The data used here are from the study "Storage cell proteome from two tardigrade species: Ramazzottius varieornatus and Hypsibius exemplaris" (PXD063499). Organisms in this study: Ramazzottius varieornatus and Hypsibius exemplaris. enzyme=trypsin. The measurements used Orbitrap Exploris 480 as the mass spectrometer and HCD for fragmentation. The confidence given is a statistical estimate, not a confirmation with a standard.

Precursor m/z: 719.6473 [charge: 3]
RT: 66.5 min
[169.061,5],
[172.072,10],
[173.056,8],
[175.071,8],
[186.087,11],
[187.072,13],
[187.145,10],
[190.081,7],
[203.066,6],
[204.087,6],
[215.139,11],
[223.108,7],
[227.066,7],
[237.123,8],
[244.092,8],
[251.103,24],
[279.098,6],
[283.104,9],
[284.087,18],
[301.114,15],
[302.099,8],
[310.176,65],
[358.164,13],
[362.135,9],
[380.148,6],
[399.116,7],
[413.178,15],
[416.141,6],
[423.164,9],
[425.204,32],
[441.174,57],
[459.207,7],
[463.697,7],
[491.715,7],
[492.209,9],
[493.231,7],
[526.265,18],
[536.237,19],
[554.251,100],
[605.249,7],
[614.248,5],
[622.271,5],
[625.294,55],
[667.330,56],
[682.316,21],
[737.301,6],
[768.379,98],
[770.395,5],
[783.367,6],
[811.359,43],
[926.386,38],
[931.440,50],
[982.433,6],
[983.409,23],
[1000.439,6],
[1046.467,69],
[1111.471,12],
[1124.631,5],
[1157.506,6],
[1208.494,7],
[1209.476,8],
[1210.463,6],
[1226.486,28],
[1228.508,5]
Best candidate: N[+0.9840]STHIAGEDGQDYTIEDYK - 98%
Molecular formula: C91H133N23O38; Calculated monoisotopic mass: 2155.9182 Da; Mass error: +0.9 ppm; Residues the ladder does not order: N1-S2, T3-H4, I5-A6, I15-E16, Y18-K19
Peak labels: y_2 = 310.176, y_3 = 425.204, y_5 = 667.330, y_6 = 768.379, y_7 = 931.440, y_8 = 1046.467, b_2 = 203.066, b_4 = 441.174, b_6 = 625.294, b_7 = 682.316, b_8 = 811.359, b_9 = 926.386, b_9²⁺ = 463.697, b_10 = 983.409, b_10²⁺ = 492.209, b_11 = 1111.471, b_12 = 1226.486, y_4-H2O = 536.237, y_9-NH3 = 1157.506, b_4-H2O = 423.164, b_12-NH3 = 1209.476, a_2 = 175.071, a_4 = 413.178, a_8 = 783.367, internal GE-H2O = 169.061, internal DG = 173.056, internal GQ = 186.087, internal GE = 187.072, internal TI-CO = 187.145, internal TI = 215.139, internal QD = 244.092, internal DY-CO = 251.103, internal DY = 279.098, internal GED-H2O = 284.087, internal DGQ = 301.114, internal GED = 302.099, internal IED = 358.164, internal DYT-H2O = 362.135, internal DYT = 380.148, internal DGQD = 416.141, internal TIED = 459.207, internal DYTI = 493.231